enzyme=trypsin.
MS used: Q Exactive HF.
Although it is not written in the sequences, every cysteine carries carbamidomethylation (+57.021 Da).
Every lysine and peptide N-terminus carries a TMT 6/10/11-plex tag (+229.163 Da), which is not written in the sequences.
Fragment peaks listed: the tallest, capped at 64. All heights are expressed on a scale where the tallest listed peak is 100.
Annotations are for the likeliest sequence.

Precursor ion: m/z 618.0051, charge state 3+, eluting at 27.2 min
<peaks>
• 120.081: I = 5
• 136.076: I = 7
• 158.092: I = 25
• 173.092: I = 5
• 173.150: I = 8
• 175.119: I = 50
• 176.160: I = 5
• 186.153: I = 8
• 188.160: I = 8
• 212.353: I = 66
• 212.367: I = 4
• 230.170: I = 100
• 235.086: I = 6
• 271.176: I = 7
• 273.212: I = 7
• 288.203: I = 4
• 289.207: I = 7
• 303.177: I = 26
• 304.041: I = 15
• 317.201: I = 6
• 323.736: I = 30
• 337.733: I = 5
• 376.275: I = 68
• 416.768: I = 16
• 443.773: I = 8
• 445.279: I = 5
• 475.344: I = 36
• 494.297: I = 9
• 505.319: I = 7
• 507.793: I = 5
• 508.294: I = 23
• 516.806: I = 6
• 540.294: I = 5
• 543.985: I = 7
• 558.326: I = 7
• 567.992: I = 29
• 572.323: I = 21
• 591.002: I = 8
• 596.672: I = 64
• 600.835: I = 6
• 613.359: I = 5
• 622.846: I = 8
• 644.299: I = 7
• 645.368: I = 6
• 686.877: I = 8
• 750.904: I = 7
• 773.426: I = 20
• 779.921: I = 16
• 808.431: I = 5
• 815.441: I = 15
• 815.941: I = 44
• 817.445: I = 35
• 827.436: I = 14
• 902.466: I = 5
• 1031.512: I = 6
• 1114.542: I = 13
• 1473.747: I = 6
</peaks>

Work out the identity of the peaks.
230.170 → tag ion
596.672 → precursor-CH4SO 3+
175.119 → y1
158.092 → y1-NH3
773.426 → y6
1114.542 → y9-CH4SO
289.207 → a1
271.176 → y2-NH3
1031.512 → y8
317.201 → b1
645.368 → y5
902.466 → y7
540.294 → b5 2+
337.733 → b2 2+
288.203 → y2

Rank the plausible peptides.
SKM(ox)EEQTQQIR 99%

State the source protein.
Apolipoprotein E (Apoe, P08226), residues 251 to 261.

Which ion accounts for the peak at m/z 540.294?
The identity of the m/z 540.294 peak is b5 2+: the first 5 residues (SKMEE), charge 2+.

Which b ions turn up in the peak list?
b1, b2 and b5.